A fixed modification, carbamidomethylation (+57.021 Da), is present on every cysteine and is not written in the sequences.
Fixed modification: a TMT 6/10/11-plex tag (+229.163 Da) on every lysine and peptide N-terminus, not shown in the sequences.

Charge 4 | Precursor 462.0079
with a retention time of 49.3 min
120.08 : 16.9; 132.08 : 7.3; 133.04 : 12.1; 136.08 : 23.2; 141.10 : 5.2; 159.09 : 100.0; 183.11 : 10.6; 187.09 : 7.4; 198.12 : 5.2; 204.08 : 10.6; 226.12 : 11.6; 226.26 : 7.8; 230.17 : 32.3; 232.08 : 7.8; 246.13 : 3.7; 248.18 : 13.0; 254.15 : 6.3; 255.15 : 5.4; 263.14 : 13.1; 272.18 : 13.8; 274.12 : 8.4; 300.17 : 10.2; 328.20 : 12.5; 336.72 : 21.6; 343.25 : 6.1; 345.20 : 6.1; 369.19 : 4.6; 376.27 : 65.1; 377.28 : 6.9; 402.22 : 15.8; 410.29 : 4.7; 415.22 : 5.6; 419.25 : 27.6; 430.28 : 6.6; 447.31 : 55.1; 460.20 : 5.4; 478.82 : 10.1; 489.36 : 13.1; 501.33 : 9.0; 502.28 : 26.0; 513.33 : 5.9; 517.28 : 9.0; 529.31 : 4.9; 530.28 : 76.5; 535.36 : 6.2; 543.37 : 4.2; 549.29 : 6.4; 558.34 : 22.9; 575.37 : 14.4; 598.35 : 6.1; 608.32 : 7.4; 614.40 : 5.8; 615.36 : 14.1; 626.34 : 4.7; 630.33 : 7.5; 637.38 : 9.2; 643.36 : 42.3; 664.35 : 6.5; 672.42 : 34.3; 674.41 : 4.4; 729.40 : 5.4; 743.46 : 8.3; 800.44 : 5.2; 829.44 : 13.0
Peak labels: 376.27 [y1 +K], 447.31 [y2 +A], 575.37 [y3 +Q], 672.42 [y4 +P], 336.72 [y4^2+], 743.46 [y5 +A], 345.20 [b1 +D], 402.22 [b2 +G], 530.28 [b3 +Q], 643.36 [b4 +L], 829.44 [b5 +W], 430.28 [y2-17], 558.34 [y3-17], 328.20 [y4-17^2+], 626.34 [b4-17], 502.28 [a3], 615.36 [a4], 198.12 [int(PQ-28)], 204.08 [int(CA-28)], 226.12 [int(PQ)], 232.08 [int(CA)], 246.13 [int(LC-28)], 272.18 [int(LW-28)], 274.12 [int(LC)], 300.17 [int(LW)], 460.20 [int(WLC)], 133.04 [immonium C(cam)], 159.09 [immonium W], 230.17 [whole tag]
Proposed peptide: DGQLWLCAPQAK, high, 99%
PTMs: only the fixed ones
Formula: C77[13C]8H135N19[15N]2O22S
Explained intensity: 69%
Neutral mass: 1844.002 Da

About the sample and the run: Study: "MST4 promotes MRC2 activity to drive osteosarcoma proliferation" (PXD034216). The origin of the sample is Homo sapiens. The study examines how the kinase MST4 drives osteosarcoma cell proliferation. SaOS-2 osteosarcoma cells overexpressing MST4 were compared with empty-vector control cells (three dish replicates each) by TMT-labelled quantitative proteomics, with follow-up PRM validation and siRNA knockdown of candidate proteins. Sample details: strain: SaOS-2; material: osteosarcoma cells; tmt mix: MST4 overexpression and empty vector control, three replicates each. The enzyme used for digestion was trypsin. Spectra from Orbitrap Fusion, fragmentation method HCD.